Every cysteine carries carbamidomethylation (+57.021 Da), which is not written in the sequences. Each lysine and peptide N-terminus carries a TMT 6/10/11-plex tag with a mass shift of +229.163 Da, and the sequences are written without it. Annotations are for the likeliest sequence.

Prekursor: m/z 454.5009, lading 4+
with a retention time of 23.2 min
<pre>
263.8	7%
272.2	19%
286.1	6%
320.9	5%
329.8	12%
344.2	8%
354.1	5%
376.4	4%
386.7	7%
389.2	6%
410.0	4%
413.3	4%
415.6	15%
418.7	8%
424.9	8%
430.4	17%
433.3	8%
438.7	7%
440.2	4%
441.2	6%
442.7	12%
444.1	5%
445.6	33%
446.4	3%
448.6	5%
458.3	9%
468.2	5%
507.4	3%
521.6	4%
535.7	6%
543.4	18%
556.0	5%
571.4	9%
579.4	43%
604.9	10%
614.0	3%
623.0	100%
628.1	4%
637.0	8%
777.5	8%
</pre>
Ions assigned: 543.4 -> y5; 272.2 -> y5++; 777.5 -> y7; 438.7 -> y8++; 507.4 -> y9++; 579.4 -> y11++; 623.0 -> y12++; 415.6 -> y12+++; 344.2 -> b1; 458.3 -> b2; 571.4 -> b3; 329.8 -> b4++; 637.0 -> b10++; 424.9 -> b10+++; 441.2 -> b2-NH3; 430.4 -> a2
Likeliest peptide: NNISSGHVPHGPLTR
Estimated confidence: almost certain
Alternatives: none close
Elemental formula: C75[13C]4H128N25[15N]O23; Precursor error: -0.3 ppm; Share of listed intensity explained: 64%; Bond coverage: 8 of 14; Species: Homo sapiens

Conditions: The analysed material came from Homo sapiens. Conditions of this sample: run type: fraction series; strain: Jurkat; material: cells; health: T-cell acute lymphoblastic leukemia cell line; time: 4 hours; tmt channels: vehicle (DMSO) x3, ALV1 1 µM, ALV2 1 µM; fraction: 17. Enzyme used for proteolysis: trypsin. Precursors were fragmented using CID; instrument: Orbitrap Fusion Lumos. Fragment masses are of low resolution, good to about 0.5 m/z.